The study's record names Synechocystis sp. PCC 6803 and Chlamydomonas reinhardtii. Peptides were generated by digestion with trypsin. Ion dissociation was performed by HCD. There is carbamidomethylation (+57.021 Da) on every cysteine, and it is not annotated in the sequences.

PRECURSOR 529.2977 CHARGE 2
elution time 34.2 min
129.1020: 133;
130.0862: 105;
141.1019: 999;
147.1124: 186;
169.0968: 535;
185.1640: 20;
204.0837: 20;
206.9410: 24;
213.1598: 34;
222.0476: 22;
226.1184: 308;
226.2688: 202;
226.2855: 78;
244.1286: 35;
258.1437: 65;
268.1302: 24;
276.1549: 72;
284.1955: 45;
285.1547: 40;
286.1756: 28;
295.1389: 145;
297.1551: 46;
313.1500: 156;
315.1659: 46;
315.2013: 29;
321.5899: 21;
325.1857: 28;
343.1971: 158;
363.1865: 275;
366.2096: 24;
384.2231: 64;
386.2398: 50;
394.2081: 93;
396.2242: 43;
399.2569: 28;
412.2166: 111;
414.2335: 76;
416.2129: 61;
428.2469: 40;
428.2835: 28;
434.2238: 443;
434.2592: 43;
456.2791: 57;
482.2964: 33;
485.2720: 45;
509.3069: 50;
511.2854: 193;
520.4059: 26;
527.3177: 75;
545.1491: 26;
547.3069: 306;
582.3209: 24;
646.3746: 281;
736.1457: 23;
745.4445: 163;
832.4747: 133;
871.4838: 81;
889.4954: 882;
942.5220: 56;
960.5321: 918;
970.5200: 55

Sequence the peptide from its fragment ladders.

The neutral mass is 1056.581 Da for the 2+ precursor at m/z 529.2977.

With water plus a proton (19.018) as the starting point, the y ladder from the C-terminus reads:
y1 147.1124: +128.0946 = K
y2 276.1549: +129.0425 = E
y3 363.1865: +87.0316 = S
y4 434.2238: +71.0373 = A
y5 547.3069: +113.0831 = L/I
y6 646.3746: +99.0677 = V
y7 745.4445: +99.0699 = V
y8 832.4747: +87.0302 = S
y9 889.4954: +57.0207 = G
y10 960.5321: +71.0367 = A
What remains between the final y ion and the whole peptide (MH+)? 97.06 = P

For the b series, read from the N-terminus and start from a proton (1.007):
b2 169.0968: +168.0895 = a gap that fits A + P (order open)
b3 226.1184: +57.0216 = G
b4 313.1500: +87.0316 = S
b5 412.2166: +99.0666 = V
b6 511.2854: +99.0688 = V

Record: peptide PAGSVVIASEK, matched; mass 1056.582 Da, calculated. The ladders do not distinguish L from I.

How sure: 0.99
Ions assigned: 129.1020 (y1-H2O) | 130.0862 (y1-NH3) | 141.1019 (a2) | 147.1124 (y1) | 169.0968 (b2) | 185.1640 (internal VI-CO) | 213.1598 (internal VI) | 226.1184 (b3) | 244.1286 (internal GSV) | 258.1437 (y2-H2O) | 276.1549 (y2) | 284.1955 (internal VIA) | 285.1547 (a4) | 286.1756 (internal SVV) | 295.1389 (b4-H2O) | 313.1500 (b4) | 315.1659 (internal AGSV) | 343.1971 (internal GSVV) | 363.1865 (y3) | 384.2231 (a5) | 394.2081 (b5-H2O) | 399.2569 (internal SVVI) | 412.2166 (b5) | 416.2129 (y4-H2O) | 434.2238 (y4) | 511.2854 (b6) | 547.3069 (y5) | 646.3746 (y6) | 745.4445 (y7) | 832.4747 (y8) | 871.4838 (y9-H2O) | 889.4954 (y9) | 942.5220 (y10-H2O) | 960.5321 (y10)